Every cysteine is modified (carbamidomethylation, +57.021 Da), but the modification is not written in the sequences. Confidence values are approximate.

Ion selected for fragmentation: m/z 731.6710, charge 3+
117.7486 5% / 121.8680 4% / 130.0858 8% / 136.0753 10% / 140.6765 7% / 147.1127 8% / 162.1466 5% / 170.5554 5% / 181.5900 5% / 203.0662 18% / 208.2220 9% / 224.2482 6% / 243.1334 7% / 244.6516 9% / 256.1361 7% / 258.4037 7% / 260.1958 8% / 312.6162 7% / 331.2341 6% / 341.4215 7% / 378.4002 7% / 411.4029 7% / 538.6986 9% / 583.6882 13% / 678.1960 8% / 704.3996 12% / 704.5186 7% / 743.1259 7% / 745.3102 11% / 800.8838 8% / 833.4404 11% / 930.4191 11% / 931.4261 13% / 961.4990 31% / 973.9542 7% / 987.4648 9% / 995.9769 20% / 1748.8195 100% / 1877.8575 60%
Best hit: SDLEMQYETLQEELMALK with a sodium ion in place of a proton (+21.982 Da) (unlocalised), 0.90
Labelled peaks:
y1: 147.1127
y2: 260.1958
y3: 331.2341
y6: 704.3996
y7: 833.4404
y8: 961.4990
y14: 1748.8195
y15: 1877.8575
y16²⁺: 995.9769
b2: 203.0662
y1-NH3: 130.0858
y13-NH3²⁺: 800.8838
y16-NH3²⁺: 987.4648
internal LE: 243.1334
Imm-Y: 136.0753

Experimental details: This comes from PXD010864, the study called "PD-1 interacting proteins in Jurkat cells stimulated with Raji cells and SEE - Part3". The material is from Homo sapiens. Experimental condition: strain: Jurkat T cells with Raji B cells; material: cell lysate; extract: Strep-Tactin affinity purification of PD-1 complexes. The peptides come from proteins digested with trypsin. MS instrument: Orbitrap Fusion Lumos. Charge deconvolution was applied to those fragments whose charge was readable.